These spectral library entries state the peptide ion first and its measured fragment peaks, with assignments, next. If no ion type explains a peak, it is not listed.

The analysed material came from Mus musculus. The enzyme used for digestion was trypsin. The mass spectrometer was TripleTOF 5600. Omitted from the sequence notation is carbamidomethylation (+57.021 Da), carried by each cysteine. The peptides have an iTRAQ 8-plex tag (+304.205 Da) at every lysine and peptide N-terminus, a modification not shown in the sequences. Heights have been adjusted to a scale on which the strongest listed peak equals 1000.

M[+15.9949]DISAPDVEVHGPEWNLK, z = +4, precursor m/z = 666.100
110.069 317 [imm H]; 159.089 244 [imm W]; 213.087 359 [internal PD]; 229.115 137 [internal DI]; 305.209 317 [cleaved tag]; 312.151 175 [internal PDV]; 441.195 326 [internal PDVE]; 451.310 977 [y1]; 452.244 624 [b1]; 503.276 594 [b2-CH4SO];
564.408 238 [y2]; 567.273 1000 [b2]; 677.325 155 [internal PDVEVH]; 680.356 182 [b3]; 749.379 376 [b4-H2O]; 767.385 266 [b4]; 838.427 234 [b5]; 1049.496 150 [b16 2+]; 1090.625 187 [y6]; 1147.623 289 [y7]
P(correct): 0.99

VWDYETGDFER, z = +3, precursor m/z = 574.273
136.076 1000 [imm Y]; 159.090 365 [imm W]; 175.117 686 [y1]; 304.161 141 [y2]; 376.287 136 [a1]; 404.278 833 [b1]; 451.232 479 [y3]; 590.347 163 [b2]; 623.277 334 [y5]; 705.381 837 [b3];
724.322 697 [y6]; 835.352 208 [y7-H2O]; 853.357 228 [y7]
P(correct): 0.99

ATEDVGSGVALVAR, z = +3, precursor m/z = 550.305
129.103 117 [internal VG-CO]; 157.097 166 [internal VG]; 158.094 112 [y1-NH3]; 175.119 321 [y1]; 185.128 74 [internal AL]; 228.133 81 [internal GVA]; 229.132 129 [y2-NH3]; 246.154 98 [y2]; 305.213 132 [cleaved tag]; 328.199 90 [y3-NH3];
345.223 124 [y3]; 346.124 72 [internal TED]; 376.250 455 [b1]; 458.312 265 [y4]; 459.285 173 [b2-H2O]; 477.295 133 [b2]; 529.346 618 [y5]; 588.331 71 [b3-H2O]; 606.342 145 [b3]; 628.410 90 [y6];
685.433 320 [y7]; 721.363 1000 [b4]; 772.467 181 [y8]; 829.494 507 [y9]; 1021.507 77 [b8]
P(correct): 0.90